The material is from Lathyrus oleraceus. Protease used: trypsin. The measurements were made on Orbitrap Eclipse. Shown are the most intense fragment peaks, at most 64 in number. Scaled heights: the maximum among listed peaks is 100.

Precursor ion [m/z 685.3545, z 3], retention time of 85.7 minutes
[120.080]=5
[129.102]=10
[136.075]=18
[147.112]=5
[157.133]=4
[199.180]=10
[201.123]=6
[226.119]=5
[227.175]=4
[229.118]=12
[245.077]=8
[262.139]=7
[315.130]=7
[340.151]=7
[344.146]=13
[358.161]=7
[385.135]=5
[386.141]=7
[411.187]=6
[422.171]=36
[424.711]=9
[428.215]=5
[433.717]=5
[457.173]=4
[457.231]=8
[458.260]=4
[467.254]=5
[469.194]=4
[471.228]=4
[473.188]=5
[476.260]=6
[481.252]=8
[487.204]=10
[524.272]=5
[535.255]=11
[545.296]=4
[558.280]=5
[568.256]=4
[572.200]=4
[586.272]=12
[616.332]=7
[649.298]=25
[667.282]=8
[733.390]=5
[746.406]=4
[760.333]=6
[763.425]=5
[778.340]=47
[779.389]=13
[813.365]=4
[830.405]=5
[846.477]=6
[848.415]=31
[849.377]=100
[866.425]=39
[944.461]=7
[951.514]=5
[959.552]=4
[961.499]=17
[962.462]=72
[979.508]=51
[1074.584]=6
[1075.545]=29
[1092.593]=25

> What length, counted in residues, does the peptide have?
It has 18 residues.

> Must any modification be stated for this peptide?
Yes, as follows: carbamidomethylation on C16.

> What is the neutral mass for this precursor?
First m/z − 1.00728, then × 3: 2053.042 Da.

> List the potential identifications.
TDKLSAYSILLAENIC(+57.02)DK
How sure: 0.99

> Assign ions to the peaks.
y1-H2O: 129.102
imm Y: 136.075
y1: 147.112
int(IL-CO): 199.180
int(LS): 201.123
int(IL): 227.175
y2: 262.139
int(AEN): 315.130
y3: 422.171
b8-H2O++: 424.711
int(LAEN): 428.215
b8++: 433.717
b4: 458.260
b9-H2O++: 481.252
y4: 535.255
b5: 545.296
b6: 616.332
y5: 649.298
y6-H2O: 760.333
y6: 778.340
b7: 779.389
b8-H2O: 848.415
y7: 849.377
b8: 866.425
a9: 951.514
b9-H2O: 961.499
y8: 962.462
b9: 979.508
b10-H2O: 1074.584
y9: 1075.545
b10: 1092.593